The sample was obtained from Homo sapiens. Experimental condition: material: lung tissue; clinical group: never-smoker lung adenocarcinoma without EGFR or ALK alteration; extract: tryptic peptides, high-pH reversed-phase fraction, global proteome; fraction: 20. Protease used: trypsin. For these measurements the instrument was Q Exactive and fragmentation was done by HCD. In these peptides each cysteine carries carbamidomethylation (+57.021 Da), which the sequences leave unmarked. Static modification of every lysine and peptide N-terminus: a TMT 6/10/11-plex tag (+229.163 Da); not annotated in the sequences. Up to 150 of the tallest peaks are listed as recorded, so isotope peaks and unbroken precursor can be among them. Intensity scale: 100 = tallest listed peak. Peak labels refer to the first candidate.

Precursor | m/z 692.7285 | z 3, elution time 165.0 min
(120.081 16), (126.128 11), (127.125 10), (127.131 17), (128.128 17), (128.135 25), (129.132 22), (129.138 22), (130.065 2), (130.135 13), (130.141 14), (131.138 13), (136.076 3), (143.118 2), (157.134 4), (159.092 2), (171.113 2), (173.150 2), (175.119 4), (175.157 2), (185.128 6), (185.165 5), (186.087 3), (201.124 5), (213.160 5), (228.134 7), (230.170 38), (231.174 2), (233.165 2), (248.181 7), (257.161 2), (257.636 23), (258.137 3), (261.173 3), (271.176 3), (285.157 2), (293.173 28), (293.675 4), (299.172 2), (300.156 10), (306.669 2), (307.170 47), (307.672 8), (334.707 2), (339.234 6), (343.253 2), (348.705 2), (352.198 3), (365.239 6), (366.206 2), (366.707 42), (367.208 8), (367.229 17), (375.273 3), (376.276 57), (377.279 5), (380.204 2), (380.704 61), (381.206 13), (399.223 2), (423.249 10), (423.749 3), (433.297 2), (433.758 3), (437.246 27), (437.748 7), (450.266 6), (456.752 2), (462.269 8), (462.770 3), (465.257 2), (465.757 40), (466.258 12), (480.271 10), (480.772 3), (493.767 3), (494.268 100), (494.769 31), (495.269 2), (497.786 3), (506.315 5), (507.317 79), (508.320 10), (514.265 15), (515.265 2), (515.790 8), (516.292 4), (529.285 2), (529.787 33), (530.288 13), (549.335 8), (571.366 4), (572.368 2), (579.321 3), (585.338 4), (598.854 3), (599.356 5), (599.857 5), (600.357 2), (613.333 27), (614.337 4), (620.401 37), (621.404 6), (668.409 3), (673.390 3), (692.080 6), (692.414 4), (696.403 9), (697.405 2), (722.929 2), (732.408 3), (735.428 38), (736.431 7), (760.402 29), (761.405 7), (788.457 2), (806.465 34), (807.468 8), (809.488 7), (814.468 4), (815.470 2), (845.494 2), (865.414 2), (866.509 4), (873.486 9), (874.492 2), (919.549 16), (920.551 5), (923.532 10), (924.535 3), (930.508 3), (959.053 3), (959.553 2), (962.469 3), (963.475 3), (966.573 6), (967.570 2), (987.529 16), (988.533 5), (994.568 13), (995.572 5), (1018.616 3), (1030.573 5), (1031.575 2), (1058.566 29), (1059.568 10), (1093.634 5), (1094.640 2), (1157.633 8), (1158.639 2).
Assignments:
376.28 → y1
507.32 → y2
620.40 → y3
735.43 → y4
806.47 → y5
919.55 → y6
1018.62 → y7
367.23 → b1
514.27 → b2
257.64 → b2++
613.33 → b3
307.17 → b3++
760.40 → b4
380.70 → b4++
873.49 → b5
437.25 → b5++
930.51 → b6
465.76 → b6++
987.53 → b7
494.27 → b7++
1058.57 → b8
529.79 → b8++
1157.63 → b9
579.32 → b9++
788.46 → y5-H2O
450.27 → b2-CH4SO
549.34 → b3-CH4SO
696.40 → b4-CH4SO
809.49 → b5-CH4SO
866.51 → b6-CH4SO
456.75 → b6-H2O++
923.53 → b7-CH4SO
994.57 → b8-CH4SO
1093.63 → b9-CH4SO
339.23 → a1
585.34 → a3
732.41 → a4
845.49 → a5
1030.57 → a8
143.12 → internal-LG-CO
157.13 → internal-LA-CO
171.11 → internal-LG
185.13 → internal-LA
185.17 → internal-VL-CO
186.09 → internal-GGA
213.16 → internal-VL
228.13 → internal-LGG
285.16 → internal-GGAV
299.17 → internal-LGGA
300.16 → internal-LAD
399.22 → internal-VLAD
120.08 → imm(F)
230.17 → tag ion
126.13 → reporter
127.13 → reporter
127.13 → reporter
128.13 → reporter
128.14 → reporter
129.13 → reporter
129.14 → reporter
130.14 → reporter
130.14 → reporter
131.14 → reporter
231.17 → tag ion iso1
258.14 → b2++ iso1
307.67 → b3++ iso1
377.28 → y1 iso1
381.21 → b4++ iso1
437.75 → b5++ iso1
466.26 → b6++ iso1
494.77 → b7++ iso1
495.27 → b7++ iso2
508.32 → y2 iso1
515.27 → b2 iso1
530.29 → b8++ iso1
614.34 → b3 iso1
621.40 → y3 iso1
697.41 → b4-CH4SO iso1
736.43 → y4 iso1
761.41 → b4 iso1
807.47 → y5 iso1
874.49 → b5 iso1
920.55 → y6 iso1
924.54 → b7-CH4SO iso1
988.53 → b7 iso1
995.57 → b8-CH4SO iso1
1031.58 → a8 iso1
1059.57 → b8 iso1
1094.64 → b9-CH4SO iso1
1158.64 → b9 iso1
Top candidate: HM(ox)VFLGGAVLADIMK
Estimated confidence: 99%
Elemental formula: C89[13C]8H160N20[15N]2O23S2; Intensity explained: 82%; Cleavages seen: 14 of 14; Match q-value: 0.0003; Species: Homo sapiens; Neutral mass: 2075.164 Da